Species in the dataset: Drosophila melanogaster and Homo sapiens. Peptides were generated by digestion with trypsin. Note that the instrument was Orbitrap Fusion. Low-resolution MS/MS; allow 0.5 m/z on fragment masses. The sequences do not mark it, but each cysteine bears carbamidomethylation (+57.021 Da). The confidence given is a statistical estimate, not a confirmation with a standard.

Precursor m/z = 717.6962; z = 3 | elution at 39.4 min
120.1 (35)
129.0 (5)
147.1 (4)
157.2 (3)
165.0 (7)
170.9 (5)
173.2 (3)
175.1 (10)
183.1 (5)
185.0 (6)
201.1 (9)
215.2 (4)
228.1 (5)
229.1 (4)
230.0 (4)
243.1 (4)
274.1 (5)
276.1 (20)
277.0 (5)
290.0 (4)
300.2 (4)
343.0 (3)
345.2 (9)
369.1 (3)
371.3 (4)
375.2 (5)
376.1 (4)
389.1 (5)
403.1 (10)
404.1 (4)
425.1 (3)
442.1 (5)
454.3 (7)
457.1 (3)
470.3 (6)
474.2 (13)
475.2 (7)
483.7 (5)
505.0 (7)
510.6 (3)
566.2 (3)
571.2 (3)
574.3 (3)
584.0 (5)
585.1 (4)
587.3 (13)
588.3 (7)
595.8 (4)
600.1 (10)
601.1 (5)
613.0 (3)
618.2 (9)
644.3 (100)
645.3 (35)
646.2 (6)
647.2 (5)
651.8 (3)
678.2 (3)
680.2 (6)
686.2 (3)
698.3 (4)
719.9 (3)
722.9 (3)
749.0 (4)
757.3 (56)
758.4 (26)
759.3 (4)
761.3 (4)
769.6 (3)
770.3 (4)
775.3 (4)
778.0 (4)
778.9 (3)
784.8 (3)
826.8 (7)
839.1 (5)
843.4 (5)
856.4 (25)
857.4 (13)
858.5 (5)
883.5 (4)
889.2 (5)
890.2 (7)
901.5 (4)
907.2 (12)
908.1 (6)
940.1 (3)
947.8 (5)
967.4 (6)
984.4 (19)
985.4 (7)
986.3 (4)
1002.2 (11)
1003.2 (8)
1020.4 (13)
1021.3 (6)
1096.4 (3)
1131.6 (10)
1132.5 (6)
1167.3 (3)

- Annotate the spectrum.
  y6 644.3; y7 757.3; imm F 120.1; y6 isotope 645.3; y7 isotope 758.4; y8 856.4; b3 276.1; y9 984.4; y4 474.2; b9 1020.4; y5 587.3; y8 isotope 857.4; b8 907.2; y1 175.1; b6-H2O 600.1; y10 1131.6; y3 345.2; b6 618.2; y9 isotope 985.4; b5 505.0; y10 isotope 1132.5; b8 isotope 908.1; b9 isotope 1021.3; y2 274.1; b8-H2O 889.2; y10^2+ 566.2

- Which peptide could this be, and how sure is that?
  TSSNDICEIFQVLGIEAVR
Chance of being right: 99%